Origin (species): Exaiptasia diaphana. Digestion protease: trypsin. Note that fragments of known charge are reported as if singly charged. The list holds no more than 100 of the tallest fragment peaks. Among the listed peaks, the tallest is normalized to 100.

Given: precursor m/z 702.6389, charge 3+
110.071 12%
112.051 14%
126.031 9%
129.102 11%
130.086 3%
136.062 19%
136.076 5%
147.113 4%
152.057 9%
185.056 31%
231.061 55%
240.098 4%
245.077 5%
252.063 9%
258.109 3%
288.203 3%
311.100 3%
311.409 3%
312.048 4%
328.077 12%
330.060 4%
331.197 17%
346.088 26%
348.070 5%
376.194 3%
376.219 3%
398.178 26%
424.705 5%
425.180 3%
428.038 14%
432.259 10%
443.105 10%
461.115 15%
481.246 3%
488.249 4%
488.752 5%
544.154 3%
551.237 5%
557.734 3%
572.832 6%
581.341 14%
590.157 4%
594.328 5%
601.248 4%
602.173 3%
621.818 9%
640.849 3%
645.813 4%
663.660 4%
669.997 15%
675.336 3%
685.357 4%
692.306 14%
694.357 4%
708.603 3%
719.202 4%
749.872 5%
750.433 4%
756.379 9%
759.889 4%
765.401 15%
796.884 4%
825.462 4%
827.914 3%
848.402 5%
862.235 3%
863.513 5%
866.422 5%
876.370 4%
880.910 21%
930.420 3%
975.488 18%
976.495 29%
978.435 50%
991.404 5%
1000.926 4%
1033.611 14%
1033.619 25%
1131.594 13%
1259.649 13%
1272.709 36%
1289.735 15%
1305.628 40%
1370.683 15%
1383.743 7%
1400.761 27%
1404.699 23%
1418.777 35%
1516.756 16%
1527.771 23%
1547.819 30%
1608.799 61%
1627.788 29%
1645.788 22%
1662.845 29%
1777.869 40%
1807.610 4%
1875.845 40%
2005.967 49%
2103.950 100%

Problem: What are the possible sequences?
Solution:
  DDDDEEQQGLIRPPS[+79.9663]PSK (confident, 98%)

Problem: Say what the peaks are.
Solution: 147.113 [y1 +K], 331.197 [y3 +PS], 692.306 [y6 +PPS[+79.9663]], 848.402 [y7 +R], 424.705 [y7++], 481.246 [y8++ +I], 1131.594 [y10 +GL], 1259.649 [y11 +Q], 694.357 [y12++ +Q], 1516.756 [y13 +E], 1645.788 [y14 +E], 880.910 [y15++ +D], 1875.845 [y16 +D], 231.061 [b2 +DD], 346.088 [b3 +D], 461.115 [b4 +D], 590.157 [b5 +E], 719.202 [b6 +E], 129.102 [y1-H2O], 130.086 [y1-NH3], 594.328 [y6-H3PO4], 863.513 [y8-H3PO4], 432.259 [y8-H3PO4++], 1033.619 [y10-H3PO4], 581.341 [y11-H3PO4++], 621.818 [y11-NH3++], 1289.735 [y12-H3PO4], 1370.683 [y12-NH3], 685.357 [y12-H2O++], 1418.777 [y13-H3PO4], 749.872 [y13-H2O++], 1547.819 [y14-H3PO4], 1627.788 [y14-H2O], 1662.845 [y15-H3PO4], 1777.869 [y16-H3PO4], 328.077 [b3-H2O], 443.105 [b4-H2O], 240.098 [internal-EQ-H2O], 245.077 [internal-DE], 258.109 [internal-EQ]

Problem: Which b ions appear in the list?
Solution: b2, b3, b4, b5 and b6.

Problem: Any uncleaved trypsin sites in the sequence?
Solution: The peptide contains none.

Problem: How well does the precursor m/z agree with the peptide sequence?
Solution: Referenced to the computed m/z of 702.6390, the error is -0.1 ppm.